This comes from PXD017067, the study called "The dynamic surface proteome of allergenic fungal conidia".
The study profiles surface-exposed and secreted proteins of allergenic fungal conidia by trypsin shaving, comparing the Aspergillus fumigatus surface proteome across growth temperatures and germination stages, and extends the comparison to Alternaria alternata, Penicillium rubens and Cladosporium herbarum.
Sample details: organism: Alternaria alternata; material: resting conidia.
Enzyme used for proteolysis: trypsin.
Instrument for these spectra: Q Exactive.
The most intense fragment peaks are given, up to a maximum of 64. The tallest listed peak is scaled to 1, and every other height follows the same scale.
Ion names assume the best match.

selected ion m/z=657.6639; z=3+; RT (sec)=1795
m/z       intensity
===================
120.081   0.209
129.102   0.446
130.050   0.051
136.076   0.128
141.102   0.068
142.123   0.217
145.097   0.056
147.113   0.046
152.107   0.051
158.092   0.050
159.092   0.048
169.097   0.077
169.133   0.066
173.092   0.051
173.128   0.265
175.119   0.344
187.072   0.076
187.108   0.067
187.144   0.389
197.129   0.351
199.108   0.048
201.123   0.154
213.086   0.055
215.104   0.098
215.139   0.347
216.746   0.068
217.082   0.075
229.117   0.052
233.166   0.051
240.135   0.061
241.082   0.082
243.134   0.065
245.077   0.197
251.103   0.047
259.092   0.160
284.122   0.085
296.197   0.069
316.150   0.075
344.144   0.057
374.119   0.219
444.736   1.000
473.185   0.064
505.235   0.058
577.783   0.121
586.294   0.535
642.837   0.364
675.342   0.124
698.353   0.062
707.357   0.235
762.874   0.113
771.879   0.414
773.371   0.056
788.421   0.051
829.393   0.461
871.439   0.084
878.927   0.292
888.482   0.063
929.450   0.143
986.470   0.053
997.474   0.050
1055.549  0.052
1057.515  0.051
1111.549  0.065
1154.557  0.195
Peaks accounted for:
141.102,internal PA-CO
158.092,y1-NH3
169.097,internal PA
173.128,internal TV-CO
175.119,y1
187.072,internal AD
187.108,internal VD-CO
187.144,a2
197.129,b2-H2O
201.123,internal TV
215.104,internal VD
215.139,b2
217.082,internal DE-CO
241.082,internal EE-H2O
243.134,internal EL
245.077,internal DE
259.092,internal EE
284.122,internal PAD
296.197,b3-H2O
316.150,internal TVD
344.144,internal VDE
374.119,internal DEE
444.736,y9++
473.185,internal VDEE
505.235,y5
577.783,y12-NH3++
586.294,y12++
642.837,y13++
675.342,y7
698.353,y14-H2O++
707.357,y14++
762.874,y15-H2O++
771.879,y15++
829.393,y16++
871.439,y9-NH3
878.927,y17++
929.450,y18++
986.470,y10-NH3
1154.557,y12-NH3
Assignment: ITVDEELPADGRGLGSGER [99%]
Formula: C81H135N25O32 | Mass error: -0.3 ppm | Matched intensity: 78% | Observed mass: 1969.970 Da | Peptide ends: one end was not made by the enzyme | Stretches of unproven order: P8-D10, G11-R12, G13-L14, G15-E18